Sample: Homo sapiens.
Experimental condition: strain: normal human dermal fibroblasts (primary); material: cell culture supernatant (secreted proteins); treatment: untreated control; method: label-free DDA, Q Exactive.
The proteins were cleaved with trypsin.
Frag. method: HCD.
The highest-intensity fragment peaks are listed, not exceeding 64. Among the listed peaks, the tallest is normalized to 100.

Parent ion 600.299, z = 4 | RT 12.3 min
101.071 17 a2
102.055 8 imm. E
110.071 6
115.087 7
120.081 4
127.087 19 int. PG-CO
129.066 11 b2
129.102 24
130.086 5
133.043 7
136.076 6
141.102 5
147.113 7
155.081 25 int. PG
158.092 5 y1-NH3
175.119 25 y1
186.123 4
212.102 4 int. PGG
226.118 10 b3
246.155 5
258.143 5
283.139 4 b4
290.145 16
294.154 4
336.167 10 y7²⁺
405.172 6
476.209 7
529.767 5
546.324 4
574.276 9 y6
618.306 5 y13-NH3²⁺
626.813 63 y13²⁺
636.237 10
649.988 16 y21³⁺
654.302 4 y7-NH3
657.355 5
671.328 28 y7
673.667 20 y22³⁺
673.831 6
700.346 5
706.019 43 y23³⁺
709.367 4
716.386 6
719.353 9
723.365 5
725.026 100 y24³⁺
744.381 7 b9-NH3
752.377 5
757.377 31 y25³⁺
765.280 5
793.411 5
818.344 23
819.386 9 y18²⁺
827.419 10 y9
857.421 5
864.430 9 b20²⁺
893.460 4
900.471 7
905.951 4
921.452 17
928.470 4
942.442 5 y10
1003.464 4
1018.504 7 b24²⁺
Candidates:
#1 GAPGPAGPRGAAGEPGRDGVPGGPGMR - 99%
Mods: none | Matched intensity: 66% | Cleavages seen: 13 of 26 | Order not shown by the fragments: G1-A2, G7-R9, G10-E14, P15-R17, G19-V20, G22-P24, G25-M26